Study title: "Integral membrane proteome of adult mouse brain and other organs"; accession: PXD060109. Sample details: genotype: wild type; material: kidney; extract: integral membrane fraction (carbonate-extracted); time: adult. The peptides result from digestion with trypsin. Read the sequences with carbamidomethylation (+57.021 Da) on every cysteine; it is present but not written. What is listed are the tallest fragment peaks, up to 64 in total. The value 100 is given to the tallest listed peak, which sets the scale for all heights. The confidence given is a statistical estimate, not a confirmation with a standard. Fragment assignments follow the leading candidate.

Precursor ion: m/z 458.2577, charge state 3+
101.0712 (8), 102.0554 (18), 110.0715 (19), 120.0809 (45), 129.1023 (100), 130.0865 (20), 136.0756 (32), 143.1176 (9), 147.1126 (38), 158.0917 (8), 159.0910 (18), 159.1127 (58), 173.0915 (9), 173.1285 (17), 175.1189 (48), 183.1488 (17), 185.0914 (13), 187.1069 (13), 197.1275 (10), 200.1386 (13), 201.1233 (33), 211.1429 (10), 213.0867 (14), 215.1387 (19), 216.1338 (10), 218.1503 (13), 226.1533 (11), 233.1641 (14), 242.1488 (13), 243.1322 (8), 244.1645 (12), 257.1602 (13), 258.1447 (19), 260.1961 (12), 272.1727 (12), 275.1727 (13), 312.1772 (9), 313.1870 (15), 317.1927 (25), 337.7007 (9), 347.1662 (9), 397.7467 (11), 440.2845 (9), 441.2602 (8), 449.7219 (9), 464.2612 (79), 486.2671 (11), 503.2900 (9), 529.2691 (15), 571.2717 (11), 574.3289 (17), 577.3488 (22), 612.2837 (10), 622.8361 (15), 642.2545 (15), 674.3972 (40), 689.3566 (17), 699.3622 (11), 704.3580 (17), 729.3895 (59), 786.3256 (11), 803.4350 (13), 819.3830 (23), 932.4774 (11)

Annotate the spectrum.
102.0554 (Imm-E) | 120.0809 (Imm-F) | 158.0917 (y1-NH3) | 175.1189 (y1) | 226.1533 (b2) | 313.1870 (b3) | 317.1927 (y3) | 337.7007 (y6^2+) | 464.2612 (y4) | 571.2717 (internal-PSKEE) | 577.3488 (y5) | 622.8361 (y11^2+) | 674.3972 (y6) | 699.3622 (b6) | 803.4350 (y7) | 932.4774 (y8)

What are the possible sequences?
  KPSKEEPLFAAR | 99%

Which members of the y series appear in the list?
y1, y3, y4, y5, y6, y7, y8 and y11.

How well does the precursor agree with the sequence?
From the calculated m/z, 458.2576, an error of +0.2 ppm follows.